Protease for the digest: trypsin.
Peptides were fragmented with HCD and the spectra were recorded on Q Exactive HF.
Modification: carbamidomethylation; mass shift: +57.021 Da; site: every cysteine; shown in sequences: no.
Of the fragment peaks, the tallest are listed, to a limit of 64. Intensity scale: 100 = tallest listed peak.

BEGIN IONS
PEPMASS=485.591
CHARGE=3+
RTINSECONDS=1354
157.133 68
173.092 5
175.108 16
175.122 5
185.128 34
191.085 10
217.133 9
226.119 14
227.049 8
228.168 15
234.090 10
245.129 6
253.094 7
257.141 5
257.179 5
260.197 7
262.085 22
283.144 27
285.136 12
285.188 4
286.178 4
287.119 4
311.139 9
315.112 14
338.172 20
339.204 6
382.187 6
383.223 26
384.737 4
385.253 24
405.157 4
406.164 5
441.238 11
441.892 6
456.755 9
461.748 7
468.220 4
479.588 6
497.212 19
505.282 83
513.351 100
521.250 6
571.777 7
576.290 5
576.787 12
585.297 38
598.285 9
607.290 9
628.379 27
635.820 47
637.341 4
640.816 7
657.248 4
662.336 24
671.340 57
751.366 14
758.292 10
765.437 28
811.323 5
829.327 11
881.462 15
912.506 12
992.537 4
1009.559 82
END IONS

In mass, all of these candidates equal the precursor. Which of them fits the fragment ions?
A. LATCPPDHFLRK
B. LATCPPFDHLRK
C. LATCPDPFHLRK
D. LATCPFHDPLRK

Candidate D: LATCPFHDPLRK.

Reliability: firm, 99%
What each peak is:
157.133 a2+
173.092 internal AT
185.128 b2+
217.133 internal PF-CO
234.090 internal TC-CO
245.129 internal PF
253.094 internal HD
257.141 internal FH-CO
257.179 y4++
262.085 internal TC
285.136 internal FH
286.178 b3+
382.187 internal PFH
383.223 y6++
405.157 internal CPF
456.755 y7++
479.588 parent-H2O+++
497.212 internal PFHD
505.282 y8++
513.351 y4+
576.290 y9-H2O++
585.297 y9++
628.379 y5+
635.820 y10++
662.336 y11-H2O++
671.340 y11++
765.437 y6+
912.506 y7+
992.537 y8-NH3+
1009.559 y8+